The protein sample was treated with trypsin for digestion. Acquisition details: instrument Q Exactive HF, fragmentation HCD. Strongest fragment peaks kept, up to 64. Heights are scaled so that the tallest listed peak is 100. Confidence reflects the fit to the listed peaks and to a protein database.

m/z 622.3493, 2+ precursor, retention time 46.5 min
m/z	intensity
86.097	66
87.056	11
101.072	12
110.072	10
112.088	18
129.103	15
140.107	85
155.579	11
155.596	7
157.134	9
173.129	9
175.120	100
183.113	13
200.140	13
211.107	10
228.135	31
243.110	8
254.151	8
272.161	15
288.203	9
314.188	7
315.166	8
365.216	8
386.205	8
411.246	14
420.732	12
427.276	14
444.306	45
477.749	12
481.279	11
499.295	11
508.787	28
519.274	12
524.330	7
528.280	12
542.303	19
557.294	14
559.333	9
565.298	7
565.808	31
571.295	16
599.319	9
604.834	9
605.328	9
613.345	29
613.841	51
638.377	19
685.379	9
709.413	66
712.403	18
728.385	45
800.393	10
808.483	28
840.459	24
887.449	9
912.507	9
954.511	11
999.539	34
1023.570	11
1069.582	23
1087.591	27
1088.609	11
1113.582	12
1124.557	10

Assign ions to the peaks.
175.120 [y1 +R]; 444.306 [y3 +LR]; 559.333 [y4 +D]; 508.787 [y7++ +SK[+56.0262]W]; 565.808 [y8++ +N]; 228.135 [b2 +LN]; 315.166 [b3 +S]; 499.295 [b4 +K[+56.0262]]; 800.393 [b6 +WD]; 1069.582 [b8 +LR]; 427.276 [y3-NH3]; 542.303 [y4-NH3]; 728.385 [y5-NH3]; 912.507 [y6-NH3]; 999.539 [y7-NH3]; 1113.582 [y8-NH3]; 557.294 [y8-NH3++]; 211.107 [b2-NH3]; 481.279 [b4-H2O]; 200.140 [a2]; 613.345 [precursor-H2O++]; 613.841 [precursor-NH3++]; 254.151 [int. SK[+56.0262]-H2O]; 272.161 [int. SK[+56.0262]]; 386.205 [int. NSK[+56.0262]]; 599.319 [int. K[+56.0262]WDL]; 86.097 [L/I immonium]; 87.056 [N immonium]; 112.088 [R-NH3 immonium]

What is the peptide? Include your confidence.
LNSK[+56.0262]WDLRR [0.90]

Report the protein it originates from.
T-complex protein 1 subunit theta (CCT8, P50990), residues 315 to 323.